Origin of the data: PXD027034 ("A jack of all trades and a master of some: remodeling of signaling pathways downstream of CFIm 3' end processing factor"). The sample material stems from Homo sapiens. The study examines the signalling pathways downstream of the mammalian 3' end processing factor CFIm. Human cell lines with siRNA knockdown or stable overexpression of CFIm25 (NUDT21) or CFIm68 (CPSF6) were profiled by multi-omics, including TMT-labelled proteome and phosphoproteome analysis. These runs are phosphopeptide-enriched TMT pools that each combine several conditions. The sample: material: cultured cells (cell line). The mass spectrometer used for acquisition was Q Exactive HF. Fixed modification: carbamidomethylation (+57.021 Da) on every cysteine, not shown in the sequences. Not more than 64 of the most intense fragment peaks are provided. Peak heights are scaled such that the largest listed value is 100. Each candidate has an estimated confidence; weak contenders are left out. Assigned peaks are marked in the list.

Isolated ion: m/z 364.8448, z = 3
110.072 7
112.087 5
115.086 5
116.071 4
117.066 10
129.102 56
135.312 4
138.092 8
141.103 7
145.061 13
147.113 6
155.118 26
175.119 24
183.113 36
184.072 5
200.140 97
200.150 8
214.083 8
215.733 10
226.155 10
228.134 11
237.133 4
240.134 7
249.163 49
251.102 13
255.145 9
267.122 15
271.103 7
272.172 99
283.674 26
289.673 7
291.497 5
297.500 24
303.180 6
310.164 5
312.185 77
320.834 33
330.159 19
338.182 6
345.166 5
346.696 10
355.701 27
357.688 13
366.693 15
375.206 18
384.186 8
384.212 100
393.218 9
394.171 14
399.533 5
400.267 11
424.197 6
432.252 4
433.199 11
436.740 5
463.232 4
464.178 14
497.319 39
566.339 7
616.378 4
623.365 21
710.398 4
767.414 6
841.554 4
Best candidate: unassigned
Observed mass: 1091.513 Da